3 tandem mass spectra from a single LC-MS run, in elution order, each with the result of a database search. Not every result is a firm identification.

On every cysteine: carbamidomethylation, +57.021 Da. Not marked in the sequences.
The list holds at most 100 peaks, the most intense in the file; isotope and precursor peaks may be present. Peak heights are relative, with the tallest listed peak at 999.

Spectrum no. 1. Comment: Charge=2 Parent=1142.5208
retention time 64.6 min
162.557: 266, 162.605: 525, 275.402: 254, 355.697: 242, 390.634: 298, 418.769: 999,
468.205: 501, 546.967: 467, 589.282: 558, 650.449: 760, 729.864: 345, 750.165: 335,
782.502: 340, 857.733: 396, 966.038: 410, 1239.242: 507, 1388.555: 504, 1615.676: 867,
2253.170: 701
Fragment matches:
ion	m/z
y16	1615.676
y5	589.282
y13	1388.555
b4-17	468.205
Ranked matches:
  QVQEAIGGISSSAQATS(+79.97)PTDEK (prob. 55%)
Precursor neutral mass: 2283.027 Da

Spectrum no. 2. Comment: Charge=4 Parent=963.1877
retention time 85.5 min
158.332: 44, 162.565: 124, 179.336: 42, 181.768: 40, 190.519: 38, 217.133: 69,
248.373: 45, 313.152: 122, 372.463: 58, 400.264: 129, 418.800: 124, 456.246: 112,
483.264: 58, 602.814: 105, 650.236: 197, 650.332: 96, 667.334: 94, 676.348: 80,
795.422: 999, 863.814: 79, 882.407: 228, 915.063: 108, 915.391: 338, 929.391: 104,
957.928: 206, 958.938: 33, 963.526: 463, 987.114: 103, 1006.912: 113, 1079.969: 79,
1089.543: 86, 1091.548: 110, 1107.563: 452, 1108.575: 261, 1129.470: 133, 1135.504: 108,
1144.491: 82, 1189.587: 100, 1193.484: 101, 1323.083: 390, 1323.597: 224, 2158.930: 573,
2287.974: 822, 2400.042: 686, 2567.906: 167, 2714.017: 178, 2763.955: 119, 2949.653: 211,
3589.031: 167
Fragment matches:
ion	m/z
b7	795.422
y20-98	2287.974
y19-98	2158.930
b10	1107.563
y23-98^2	1323.083
y23^3 M+1	915.391
b10 M+1	1108.575
y17-98^2	957.928
y3	400.264
int PTN	313.152
y17^2	1006.912
b4	456.246
y23^3	915.063
b11^2	602.814
y20^2	1193.484
b12-18^2	667.334
b10-18	1089.543
y20-98^2	1144.491
b12^2	676.348
y19-98^2	1079.969
Ranked matches:
  KPETPLEPTNPFLEDESGEDNVS(+79.97)EKDEDLDRPK (prob. 50%)
  KPETPLEPTNPFLEDES(+79.97)GEDNVSEKDEDLDRPK (prob. 40%)
Precursor neutral mass: 3848.722 Da

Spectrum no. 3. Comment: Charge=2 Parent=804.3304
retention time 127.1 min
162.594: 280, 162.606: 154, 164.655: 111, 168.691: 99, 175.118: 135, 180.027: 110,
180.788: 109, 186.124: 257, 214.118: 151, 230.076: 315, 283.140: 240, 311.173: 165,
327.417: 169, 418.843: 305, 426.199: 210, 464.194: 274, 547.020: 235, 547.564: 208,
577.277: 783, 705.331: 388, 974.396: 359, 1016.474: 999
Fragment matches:
ion	m/z
y8-98	1016.474
y4	577.277
y5	705.331
y3	464.194
a2	186.124
b3-98	283.140
b2	214.118
y1	175.118
Ranked matches:
  NVS(+79.97)LES(+79.97)LQLCER (prob. 99%)
Precursor neutral mass: 1606.646 Da

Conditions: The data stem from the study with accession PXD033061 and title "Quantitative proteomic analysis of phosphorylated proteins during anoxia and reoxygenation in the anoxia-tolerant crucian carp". The sample was prepared from Carassius carassius. Experimental condition: material: brain; extract: phosphopeptides (TiO2 enrichment). Proteolysis was carried out with trypsin. The mass spectrometer used for acquisition was Q Exactive.